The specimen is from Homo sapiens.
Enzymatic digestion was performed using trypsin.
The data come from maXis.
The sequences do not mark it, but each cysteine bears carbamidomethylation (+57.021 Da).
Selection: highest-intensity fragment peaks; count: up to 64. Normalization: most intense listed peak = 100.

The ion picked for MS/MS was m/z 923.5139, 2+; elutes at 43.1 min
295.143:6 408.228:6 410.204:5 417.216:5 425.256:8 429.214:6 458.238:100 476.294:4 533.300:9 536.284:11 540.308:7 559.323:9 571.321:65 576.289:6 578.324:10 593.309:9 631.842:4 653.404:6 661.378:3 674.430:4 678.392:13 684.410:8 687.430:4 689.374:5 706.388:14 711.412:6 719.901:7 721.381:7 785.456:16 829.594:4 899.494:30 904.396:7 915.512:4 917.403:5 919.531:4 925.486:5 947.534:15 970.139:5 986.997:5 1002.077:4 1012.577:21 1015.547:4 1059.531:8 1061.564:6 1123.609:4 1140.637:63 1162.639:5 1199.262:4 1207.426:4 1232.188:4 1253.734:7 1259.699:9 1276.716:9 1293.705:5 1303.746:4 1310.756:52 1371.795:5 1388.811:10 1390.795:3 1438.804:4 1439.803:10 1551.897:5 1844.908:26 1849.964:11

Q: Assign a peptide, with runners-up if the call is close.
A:
1. FFLQGIQLNTILPDAR: secure, 99%

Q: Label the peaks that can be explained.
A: 458.238 [y4]; 571.321 [y5]; 684.410 [y6]; 785.456 [y7]; 899.494 [y8]; 1012.577 [y9]; 1140.637 [y10]; 1253.734 [y11]; 1310.756 [y12]; 1438.804 [y13]; 719.901 [y13^2]; 1551.897 [y14]; 295.143 [b2]; 408.228 [b3]; 536.284 [b4]; 593.309 [b5]; 706.388 [b6]; 947.534 [b8]; 1061.564 [b9]; 1162.639 [b10]; 1388.811 [b12]; 1123.609 [y10-NH3]; 1293.705 [y12-NH3]; 576.289 [b5-NH3]; 689.374 [b6-NH3]

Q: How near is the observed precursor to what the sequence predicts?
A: We calculate m/z 923.5147, so the error is -0.9 ppm.

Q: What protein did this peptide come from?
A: Lysosome-associated membrane glycoprotein 1 (LAMP1, P11279), residues 299 to 314.